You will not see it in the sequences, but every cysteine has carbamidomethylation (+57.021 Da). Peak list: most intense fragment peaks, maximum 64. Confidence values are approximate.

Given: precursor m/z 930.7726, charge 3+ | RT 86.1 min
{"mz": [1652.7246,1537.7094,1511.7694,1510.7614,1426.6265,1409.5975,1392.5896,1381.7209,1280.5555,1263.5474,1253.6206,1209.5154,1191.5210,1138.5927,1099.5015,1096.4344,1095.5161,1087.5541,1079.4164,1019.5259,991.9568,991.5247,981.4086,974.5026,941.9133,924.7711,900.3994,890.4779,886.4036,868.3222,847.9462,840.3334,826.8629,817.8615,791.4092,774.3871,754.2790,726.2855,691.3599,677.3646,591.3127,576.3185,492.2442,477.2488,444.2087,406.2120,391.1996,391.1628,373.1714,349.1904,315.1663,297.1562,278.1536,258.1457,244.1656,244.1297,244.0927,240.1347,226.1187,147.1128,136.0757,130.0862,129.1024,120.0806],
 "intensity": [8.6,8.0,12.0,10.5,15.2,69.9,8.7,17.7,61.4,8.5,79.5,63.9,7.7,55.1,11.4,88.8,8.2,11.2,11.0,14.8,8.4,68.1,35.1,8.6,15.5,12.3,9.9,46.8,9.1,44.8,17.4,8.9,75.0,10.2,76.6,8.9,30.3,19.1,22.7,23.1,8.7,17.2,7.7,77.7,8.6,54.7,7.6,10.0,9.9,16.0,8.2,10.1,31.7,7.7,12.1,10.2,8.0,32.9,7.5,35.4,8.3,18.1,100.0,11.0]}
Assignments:
y1 +K	147.1128
y2 +M	278.1536
y3 +A	349.1904
y4 +G	406.2120
y5 +A	477.2488
y6 +V	576.3185
y7 +T	677.3646
y8 +N	791.4092
y9 +V	890.4779
y10 +T	991.5247
y11 +F	1138.5927
y12 +D	1253.6206
y13 +K	1381.7209
y13²⁺	691.3599
y14 +E	1510.7614
y16²⁺ +LA	847.9462
y20²⁺	1087.5541
b6	754.2790
b7 +N	868.3222
b8 +L	981.4086
b9 +D	1096.4344
b10 +L	1209.5154
b11 +A	1280.5555
b12 +E	1409.5975
b14 +KD	1652.7246
b14²⁺	826.8629
b15²⁺ +F	900.3994
y1-H2O	129.1024
y1-NH3	130.0862
y8-NH3	774.3871
y10-NH3	974.5026
b9-NH3	1079.4164
b14-H2O²⁺	817.8615
b16-H2O²⁺	941.9133
a6	726.2855
a7	840.3334
precursor-H2O³⁺	924.7711
internal-EK-H2O	240.1347
internal-DQ	244.0927
internal-KD	244.1297
internal-EK	258.1457
internal-TVN-H2O	297.1562
internal-TVN	315.1663
internal-EKD	373.1714
internal-FDQ	391.1628
internal-KDF	391.1996
internal-AEKD	444.2087
internal-KDFT	492.2442
imm(F)	120.0806
y14 13C	1511.7694
Rank 1: (pyro)-QFDQDHNLDLAEKDFTVNTVAGAMK, confident
Calculated monoisotopic mass: 2789.2967 Da; Precursor error: -0.2 ppm; Bonds covered: 20 of 24; Protein: Rho GTPase-activating protein 35 (ARHGAP35, Q9NRY4); Protein positions: 1298-1322; Species: Homo sapiens

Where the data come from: The sample derives from Homo sapiens. Experimental condition: clinical group: histologically normal; time: fetal; material: liver; extract: basic reversed-phase peptide fractionation; method: basic reversed-phase fractionation, LTQ Orbitrap Elite; fraction: 12. Proteolytic enzyme: trypsin. Peptides were fragmented with HCD.